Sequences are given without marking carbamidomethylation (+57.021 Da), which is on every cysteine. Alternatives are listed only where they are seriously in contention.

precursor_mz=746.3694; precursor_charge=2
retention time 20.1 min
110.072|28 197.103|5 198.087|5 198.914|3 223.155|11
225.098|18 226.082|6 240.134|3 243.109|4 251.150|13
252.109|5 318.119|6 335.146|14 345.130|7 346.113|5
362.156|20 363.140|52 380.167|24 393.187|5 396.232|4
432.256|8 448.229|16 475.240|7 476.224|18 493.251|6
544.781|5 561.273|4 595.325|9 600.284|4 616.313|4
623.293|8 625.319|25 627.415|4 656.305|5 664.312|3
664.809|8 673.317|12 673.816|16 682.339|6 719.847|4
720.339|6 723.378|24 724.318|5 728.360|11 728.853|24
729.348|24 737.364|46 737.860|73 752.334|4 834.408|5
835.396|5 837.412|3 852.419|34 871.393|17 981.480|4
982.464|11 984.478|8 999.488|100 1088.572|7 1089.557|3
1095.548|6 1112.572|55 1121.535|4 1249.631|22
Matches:
1. QNHLFEQYREK (prob. 0.99)
Precursor error: -1.6 ppm; Protein match: Cysteine--tRNA ligase, cytoplasmic (CARS1, P49589); Residues the ladder does not order: Q7-Y8, R9-E10
Marked peaks:
- y7, 999.488
- prec-NH3^2+, 737.860
- y8, 1112.572
- b3-NH3, 363.140
- prec-H2O^2+, 737.364
- y6, 852.419
- immonium H, 110.072
- y9^2+, 625.319
- y5, 723.378
- b3, 380.167
- y9, 1249.631
- b3-H2O, 362.156
- b4-NH3, 476.224
- b2-H2O, 225.098
- b10^2+ 13C, 673.816
- int QYR, 448.229
- int HL, 251.150
- b10^2+, 673.317
- y7-NH3, 982.464
- int HL-CO, 223.155
- y3, 432.256
- b5-NH3, 623.293
- b10-NH3^2+, 664.809
- b4-H2O, 475.240
- y10^2+, 682.339
- b2-NH3, 226.082
- y8-NH3, 1095.548
- b4, 493.251
- y6-H2O, 834.408
- int NH, 252.109
- y6-NH3, 835.396
- b6-NH3, 752.334
- b9-NH3^2+, 600.284
- b2, 243.109
- y9-H2O^2+, 616.313
- y7-H2O, 981.480
- b10-H2O^2+, 664.312

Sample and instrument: The sample is from Homo sapiens. For digestion, trypsin was used. The technique used to fragment the peptides was HCD.